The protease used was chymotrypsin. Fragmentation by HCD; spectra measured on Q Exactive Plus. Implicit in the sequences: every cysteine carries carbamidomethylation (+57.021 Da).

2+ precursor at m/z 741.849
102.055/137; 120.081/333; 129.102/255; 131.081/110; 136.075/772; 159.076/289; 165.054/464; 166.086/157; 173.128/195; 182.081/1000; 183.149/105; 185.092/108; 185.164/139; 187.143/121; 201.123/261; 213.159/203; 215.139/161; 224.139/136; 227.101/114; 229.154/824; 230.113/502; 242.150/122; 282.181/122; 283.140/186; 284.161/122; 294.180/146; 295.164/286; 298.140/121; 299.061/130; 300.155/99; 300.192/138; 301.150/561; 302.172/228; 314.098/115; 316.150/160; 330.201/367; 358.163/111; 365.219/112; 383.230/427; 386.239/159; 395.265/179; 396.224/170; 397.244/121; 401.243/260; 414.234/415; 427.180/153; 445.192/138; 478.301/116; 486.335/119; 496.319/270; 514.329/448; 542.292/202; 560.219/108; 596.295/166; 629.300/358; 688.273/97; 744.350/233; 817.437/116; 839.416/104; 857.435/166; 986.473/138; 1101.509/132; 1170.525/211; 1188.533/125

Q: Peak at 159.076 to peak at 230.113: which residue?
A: Gap 71.037: alanine (A), residue mass 71.037.

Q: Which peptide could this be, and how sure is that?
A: SAAALQSDLEDSLY
Est. probability: 99%

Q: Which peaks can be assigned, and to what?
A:
182.081: y(1)
136.075: imm Y
301.150: b(4)
230.113: b(3)
414.234: b(5)
159.076: b(2)
295.164: y(2)
744.350: b(8)
1170.525: b(12)-H2O
542.292: b(6)
283.140: b(4)-H2O
396.224: b(5)-H2O
857.435: b(9)
316.150: internal SDL
386.239: a(5)
445.192: internal SDLE
986.473: b(10)
102.055: imm E
1101.509: b(11)
1188.533: b(12)
298.140: internal SDL-H2O
358.163: internal DLE
131.081: a(2)
839.416: b(9)-H2O

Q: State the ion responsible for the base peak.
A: The m/z 182.081 peak is y(1), meaning the last residue (Y), charge 1+.

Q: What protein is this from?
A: SRC kinase signaling inhibitor 1 (SRCIN1, Q9C0H9), residues 439 to 452.

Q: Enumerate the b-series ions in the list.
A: b2, b3, b4, b5, b6, b8, b9, b10, b11 and b12.